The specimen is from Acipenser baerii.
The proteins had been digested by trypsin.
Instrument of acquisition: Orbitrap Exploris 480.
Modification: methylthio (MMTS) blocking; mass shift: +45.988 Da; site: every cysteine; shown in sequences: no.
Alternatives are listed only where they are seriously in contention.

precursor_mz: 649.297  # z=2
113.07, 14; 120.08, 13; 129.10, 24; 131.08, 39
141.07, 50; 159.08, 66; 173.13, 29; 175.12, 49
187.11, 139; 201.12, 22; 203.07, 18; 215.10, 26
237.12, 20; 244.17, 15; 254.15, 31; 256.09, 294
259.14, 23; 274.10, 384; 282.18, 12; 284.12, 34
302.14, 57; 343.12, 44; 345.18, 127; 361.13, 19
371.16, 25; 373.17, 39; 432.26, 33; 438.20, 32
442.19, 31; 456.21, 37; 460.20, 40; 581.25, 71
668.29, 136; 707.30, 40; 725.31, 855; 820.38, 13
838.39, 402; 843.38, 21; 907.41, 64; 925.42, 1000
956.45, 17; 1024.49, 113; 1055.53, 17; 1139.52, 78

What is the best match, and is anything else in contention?
  ASDVSLGSCGVTR: 0.99

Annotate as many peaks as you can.
131.08 a2, 141.07 b2-18, 159.08 b2, 173.13 internal-SL-28, 175.12 y1, 187.11 internal-VS, 201.12 internal-SL, 203.07 internal-SD, 215.10 internal-DV, 256.09 b3-18, 259.14 y2-17, 274.10 b3, 284.12 internal-SDV-18, 302.14 internal-SDV, 345.18 a4, 373.17 b4, 432.26 y4, 442.19 b5-18, 460.20 b5, 581.25 y5, 668.29 y6, 707.30 y7-18, 725.31 y7, 820.38 y8-18, 838.39 y8, 907.41 y9-18, 925.42 y9, 1024.49 y10, 1139.52 y11

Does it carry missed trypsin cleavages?
Zero missed sites.

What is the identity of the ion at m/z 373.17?
The ion observed at m/z 373.17 is b4. It represents the first 4 residues (ASDV), charge 1+.